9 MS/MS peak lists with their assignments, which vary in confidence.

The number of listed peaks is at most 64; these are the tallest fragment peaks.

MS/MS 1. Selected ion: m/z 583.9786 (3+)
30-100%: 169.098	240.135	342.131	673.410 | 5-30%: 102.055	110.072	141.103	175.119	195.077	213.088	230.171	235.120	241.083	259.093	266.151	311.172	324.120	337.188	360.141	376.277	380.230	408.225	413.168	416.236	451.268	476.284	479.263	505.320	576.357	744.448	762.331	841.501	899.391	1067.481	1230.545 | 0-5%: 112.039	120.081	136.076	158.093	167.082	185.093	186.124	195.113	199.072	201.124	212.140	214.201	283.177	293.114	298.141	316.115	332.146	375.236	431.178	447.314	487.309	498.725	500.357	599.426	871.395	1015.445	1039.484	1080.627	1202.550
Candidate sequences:
#1 (ac)-SETAPAAPAAPAPAEK(tmt), 0.99
Calculated monoisotopic mass: 1748.9148 Da | Error: -0.5 ppm | Cleavages seen: 10 of 15 | Protein: Histone H1.4 (H1-4, P10412) | Organism: Homo sapiens | Measured neutral mass: 1748.914 Da | Order taken from the database: S1-E2, P5-A7, P8-A10
Assignments: 102.055 is a1 | 141.103 is int. AP-CO | 169.098 is int. AP | 230.171 is tag ion | 240.135 is int. APA | 241.083 is b2-H2O | 259.093 is b2 | 266.151 is int. PAP | 298.141 is int. PAE | 311.172 is int. APAA | 332.146 is a3 | 337.188 is int. PAAP | 342.131 is b3-H2O | 360.141 is b3 | 376.277 is y1 | 408.225 is int. PAAPA | 413.168 is b4-H2O | 431.178 is b4 | 479.263 is int. PAAPAA | 487.309 is y2-H2O | 505.320 is y2 | 576.357 is y3 | 673.410 is y4 | 744.448 is y5 | 841.501 is y6 | 1080.627 is y9

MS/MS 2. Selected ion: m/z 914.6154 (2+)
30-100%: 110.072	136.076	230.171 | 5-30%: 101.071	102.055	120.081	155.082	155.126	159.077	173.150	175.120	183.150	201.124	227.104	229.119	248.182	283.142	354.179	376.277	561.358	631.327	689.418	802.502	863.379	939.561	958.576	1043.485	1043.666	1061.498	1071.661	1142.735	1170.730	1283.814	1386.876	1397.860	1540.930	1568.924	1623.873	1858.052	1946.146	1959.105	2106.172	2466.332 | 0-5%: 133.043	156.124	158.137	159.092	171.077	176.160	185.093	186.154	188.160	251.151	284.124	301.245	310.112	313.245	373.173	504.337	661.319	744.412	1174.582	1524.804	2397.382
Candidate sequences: no peptide assigned
Measured neutral mass: 1827.216 Da

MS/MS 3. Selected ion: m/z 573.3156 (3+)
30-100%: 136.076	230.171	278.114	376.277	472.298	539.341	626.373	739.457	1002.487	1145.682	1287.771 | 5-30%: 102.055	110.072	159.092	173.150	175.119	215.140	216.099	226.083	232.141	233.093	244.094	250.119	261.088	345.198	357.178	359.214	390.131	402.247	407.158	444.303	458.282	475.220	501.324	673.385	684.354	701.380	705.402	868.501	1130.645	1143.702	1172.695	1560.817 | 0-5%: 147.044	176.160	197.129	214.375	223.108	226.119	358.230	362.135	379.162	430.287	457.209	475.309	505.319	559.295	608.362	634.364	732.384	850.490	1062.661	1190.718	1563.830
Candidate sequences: not identified
Measured neutral mass: 1716.925 Da

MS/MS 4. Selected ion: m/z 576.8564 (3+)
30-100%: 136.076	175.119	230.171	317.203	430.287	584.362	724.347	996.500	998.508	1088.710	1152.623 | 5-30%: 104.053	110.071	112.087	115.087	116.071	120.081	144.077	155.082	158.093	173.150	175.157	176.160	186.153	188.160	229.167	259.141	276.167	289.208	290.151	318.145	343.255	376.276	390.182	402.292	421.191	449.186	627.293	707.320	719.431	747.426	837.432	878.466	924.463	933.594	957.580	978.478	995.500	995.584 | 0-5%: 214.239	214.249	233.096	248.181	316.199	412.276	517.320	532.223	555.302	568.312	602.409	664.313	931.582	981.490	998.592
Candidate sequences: no confident match
Measured neutral mass: 1727.547 Da

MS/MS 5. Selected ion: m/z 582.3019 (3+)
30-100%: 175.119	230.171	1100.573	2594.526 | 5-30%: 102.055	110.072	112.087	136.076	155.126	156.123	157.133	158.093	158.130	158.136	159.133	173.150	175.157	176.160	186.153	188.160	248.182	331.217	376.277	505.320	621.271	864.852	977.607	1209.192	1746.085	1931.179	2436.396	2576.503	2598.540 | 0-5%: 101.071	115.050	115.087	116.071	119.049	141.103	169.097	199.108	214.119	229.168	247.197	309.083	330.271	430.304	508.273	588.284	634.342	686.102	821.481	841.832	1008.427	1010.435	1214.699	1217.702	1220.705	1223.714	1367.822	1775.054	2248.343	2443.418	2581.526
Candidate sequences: none found
Measured neutral mass: 1743.884 Da

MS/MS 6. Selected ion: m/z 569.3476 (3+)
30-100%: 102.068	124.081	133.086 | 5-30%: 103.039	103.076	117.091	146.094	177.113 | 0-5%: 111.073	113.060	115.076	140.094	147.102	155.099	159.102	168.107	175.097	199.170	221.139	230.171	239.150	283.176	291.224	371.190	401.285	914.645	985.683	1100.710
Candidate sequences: no peptide assigned
Measured neutral mass: 1705.021 Da

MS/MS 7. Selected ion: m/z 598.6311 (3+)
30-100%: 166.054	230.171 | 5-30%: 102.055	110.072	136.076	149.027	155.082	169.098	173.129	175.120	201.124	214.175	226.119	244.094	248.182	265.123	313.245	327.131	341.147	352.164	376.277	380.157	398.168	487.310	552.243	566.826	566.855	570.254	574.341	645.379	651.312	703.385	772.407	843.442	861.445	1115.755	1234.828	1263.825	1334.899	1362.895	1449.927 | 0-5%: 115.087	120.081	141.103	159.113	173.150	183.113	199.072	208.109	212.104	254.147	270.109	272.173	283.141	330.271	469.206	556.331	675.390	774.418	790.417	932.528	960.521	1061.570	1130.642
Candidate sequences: none found
Measured neutral mass: 1792.871 Da

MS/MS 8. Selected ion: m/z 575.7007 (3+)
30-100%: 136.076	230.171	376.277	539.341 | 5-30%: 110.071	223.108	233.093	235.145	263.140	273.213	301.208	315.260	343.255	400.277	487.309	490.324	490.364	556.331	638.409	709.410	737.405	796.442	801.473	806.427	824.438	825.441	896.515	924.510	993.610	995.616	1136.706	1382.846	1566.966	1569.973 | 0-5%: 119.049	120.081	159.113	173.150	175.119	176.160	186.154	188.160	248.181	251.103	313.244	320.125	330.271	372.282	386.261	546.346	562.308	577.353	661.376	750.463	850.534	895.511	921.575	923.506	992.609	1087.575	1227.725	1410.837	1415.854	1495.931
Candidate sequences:
#1 (tmt)-IFVTTK(tmt)NSK(tmt), 0.65
#2 another sequence or form, 0.35
Measured neutral mass: 1724.080 Da
Assignments: 120.081 is F immonium | 230.171 is tag ion | 315.260 is a1 | 343.255 is b1 | 376.277 is y1 | 490.324 is b2 | 577.353 is y3 | 1136.706 is y6 | 1382.846 is y8

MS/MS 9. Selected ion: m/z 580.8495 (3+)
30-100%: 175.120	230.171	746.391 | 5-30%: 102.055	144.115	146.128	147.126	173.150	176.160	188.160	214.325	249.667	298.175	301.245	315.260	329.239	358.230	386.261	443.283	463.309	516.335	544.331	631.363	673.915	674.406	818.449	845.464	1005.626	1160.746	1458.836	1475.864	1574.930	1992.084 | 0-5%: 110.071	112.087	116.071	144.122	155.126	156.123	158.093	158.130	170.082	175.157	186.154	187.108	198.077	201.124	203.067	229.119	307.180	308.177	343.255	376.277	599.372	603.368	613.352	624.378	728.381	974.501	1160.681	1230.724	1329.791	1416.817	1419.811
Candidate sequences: unidentified
Measured neutral mass: 1739.527 Da

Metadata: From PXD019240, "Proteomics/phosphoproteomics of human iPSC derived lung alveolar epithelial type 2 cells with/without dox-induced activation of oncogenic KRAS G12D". This sample is of Homo sapiens origin. Digestion was done with trypsin. Data acquired on Q Exactive HF-X. Fragment peaks have been charge-reduced to 1+ wherever their charge could be determined.